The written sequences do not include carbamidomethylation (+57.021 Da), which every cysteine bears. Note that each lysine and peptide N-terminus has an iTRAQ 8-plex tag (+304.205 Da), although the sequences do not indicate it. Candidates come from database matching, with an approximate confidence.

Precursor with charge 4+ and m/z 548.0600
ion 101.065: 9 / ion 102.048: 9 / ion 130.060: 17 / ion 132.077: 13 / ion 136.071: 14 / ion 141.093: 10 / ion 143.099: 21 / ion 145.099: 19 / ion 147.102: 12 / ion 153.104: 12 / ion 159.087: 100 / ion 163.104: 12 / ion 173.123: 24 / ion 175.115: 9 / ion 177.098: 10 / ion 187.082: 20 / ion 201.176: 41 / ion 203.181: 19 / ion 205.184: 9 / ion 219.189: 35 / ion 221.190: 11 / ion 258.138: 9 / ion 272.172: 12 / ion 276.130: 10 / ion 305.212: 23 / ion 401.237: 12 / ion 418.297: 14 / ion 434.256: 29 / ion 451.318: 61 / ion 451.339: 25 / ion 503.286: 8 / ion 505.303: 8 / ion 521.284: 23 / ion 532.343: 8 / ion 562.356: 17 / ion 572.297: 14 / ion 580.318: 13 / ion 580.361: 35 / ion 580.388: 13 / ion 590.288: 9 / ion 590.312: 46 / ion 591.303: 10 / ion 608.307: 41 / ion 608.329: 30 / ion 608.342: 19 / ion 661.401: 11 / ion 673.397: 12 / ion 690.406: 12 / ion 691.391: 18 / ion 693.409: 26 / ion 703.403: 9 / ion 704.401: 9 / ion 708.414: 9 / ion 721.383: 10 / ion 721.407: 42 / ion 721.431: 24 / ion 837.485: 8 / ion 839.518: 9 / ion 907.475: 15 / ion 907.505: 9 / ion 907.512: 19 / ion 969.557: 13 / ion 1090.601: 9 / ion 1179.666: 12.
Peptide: ESSIWLSLGGFQEK (confidence 99%)
Modified residues: only the fixed ones
Formula: C86[13C]14H157N23[15N]2O29
Monoisotopic mass: 2188.1989 Da
Backbone bonds with an ion: 8 of 13
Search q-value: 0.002
Order not fixed by the main ion series: L6-F11
Peaks accounted for: tag ion (305.21), b1 (434.26), y1 (451.32), b2-H2O (503.29), b2 (521.28), y2-H2O (562.36), a3 (580.32), y2 (580.36), b3-H2O (590.31), b3 (608.33), y3-H2O (690.41), y3-NH3 (691.39), a4 (693.41), b4-H2O (703.40), y3 (708.41), b4 (721.41), y4-H2O (837.49), b5 (907.48)

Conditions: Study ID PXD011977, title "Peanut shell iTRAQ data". The sample was sourced from Arachis hypogaea. Recorded for this sample: run type: fraction series; material: shell; extract: high-pH reversed-phase peptide fraction; itraq channels: mixed treatment conditions. The digestion used trypsin. The peptides were measured on TripleTOF 5600.